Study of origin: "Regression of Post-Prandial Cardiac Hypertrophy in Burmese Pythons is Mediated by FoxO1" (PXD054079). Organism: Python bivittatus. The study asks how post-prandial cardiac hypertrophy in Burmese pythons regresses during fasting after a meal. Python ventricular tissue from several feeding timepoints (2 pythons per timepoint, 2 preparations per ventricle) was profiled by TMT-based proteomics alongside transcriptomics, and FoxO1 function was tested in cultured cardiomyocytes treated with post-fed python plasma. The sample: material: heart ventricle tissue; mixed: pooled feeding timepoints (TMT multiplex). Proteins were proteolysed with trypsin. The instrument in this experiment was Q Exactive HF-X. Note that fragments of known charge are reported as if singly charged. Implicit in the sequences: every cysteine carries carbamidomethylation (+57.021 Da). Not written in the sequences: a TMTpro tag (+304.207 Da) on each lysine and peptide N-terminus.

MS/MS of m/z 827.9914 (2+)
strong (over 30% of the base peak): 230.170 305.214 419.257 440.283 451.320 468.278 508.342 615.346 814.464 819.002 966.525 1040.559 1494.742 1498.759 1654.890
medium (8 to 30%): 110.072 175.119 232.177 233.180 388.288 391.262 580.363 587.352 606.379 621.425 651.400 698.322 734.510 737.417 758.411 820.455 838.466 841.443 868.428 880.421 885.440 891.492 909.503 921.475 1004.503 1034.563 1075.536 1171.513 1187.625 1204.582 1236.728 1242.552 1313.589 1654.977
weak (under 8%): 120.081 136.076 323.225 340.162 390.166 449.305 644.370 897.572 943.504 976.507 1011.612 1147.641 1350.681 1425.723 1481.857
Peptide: NPQNYLLGK - confident, 99%
Formula: C63[13C]14H125N15[15N]4O20
Mass error: -1.0 ppm
Cleavages seen: 7 of 8
From protein: Ras-associated and pleckstrin homology domains-containing protein 1 (RAPH1, A0A9F3W060)
Residues: 393-401
Precursor neutral mass: 1653.968 Da
Residues whose order the peaks leave open: P2-Q3
Assigned peaks: 451.320 [y1], 508.342 [y2], 621.425 [y3], 734.510 [y4], 897.572 [y5], 1011.612 [y6], 1236.728 [y8], 419.257 [b1], 644.370 [b3], 758.411 [b4], 921.475 [b5], 1034.563 [b6], 1147.641 [b7], 391.262 [a1], 1654.977 [precursor], 340.162 [PQN internal], 136.076 [immonium Y], 305.214 [whole tag]